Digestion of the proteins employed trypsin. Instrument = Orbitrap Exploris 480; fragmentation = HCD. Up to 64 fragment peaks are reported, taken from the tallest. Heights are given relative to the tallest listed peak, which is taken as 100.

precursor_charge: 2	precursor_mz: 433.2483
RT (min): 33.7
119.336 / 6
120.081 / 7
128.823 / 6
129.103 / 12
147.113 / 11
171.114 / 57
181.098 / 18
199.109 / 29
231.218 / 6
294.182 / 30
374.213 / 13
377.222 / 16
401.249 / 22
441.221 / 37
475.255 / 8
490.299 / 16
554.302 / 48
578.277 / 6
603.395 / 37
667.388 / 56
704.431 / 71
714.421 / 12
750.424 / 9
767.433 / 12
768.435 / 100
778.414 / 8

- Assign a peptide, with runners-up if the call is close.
  1) PTLIM(+15.99)FK 0.99

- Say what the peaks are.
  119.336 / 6 unknown
120.081 / 7 imm(F)
128.823 / 6 unknown
129.103 / 12 y1-H2O
147.113 / 11 y1
171.114 / 57 a2
181.098 / 18 b2-H2O
199.109 / 29 b2
231.218 / 6 unknown
294.182 / 30 y2
374.213 / 13 int(LIM(+15.99))
377.222 / 16 y3-CH4SO
401.249 / 22 precursor-CH4SO²⁺
441.221 / 37 y3
475.255 / 8 unknown
490.299 / 16 unknown
554.302 / 48 y4
578.277 / 6 unknown
603.395 / 37 unknown
667.388 / 56 y5
704.431 / 71 y6-CH4SO
714.421 / 12 unknown
750.424 / 9 y6-H2O
767.433 / 12 unknown
768.435 / 100 y6
778.414 / 8 unknown

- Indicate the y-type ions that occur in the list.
  y1, y2, y3, y4, y5 and y6.

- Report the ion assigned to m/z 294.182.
  The ion at m/z 294.182 is y2, corresponding to the last 2 residues (FK), charge 1+.

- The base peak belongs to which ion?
  The signal at m/z 768.435 corresponds to y6, namely the last 6 residues (TLIMFK), charge 1+.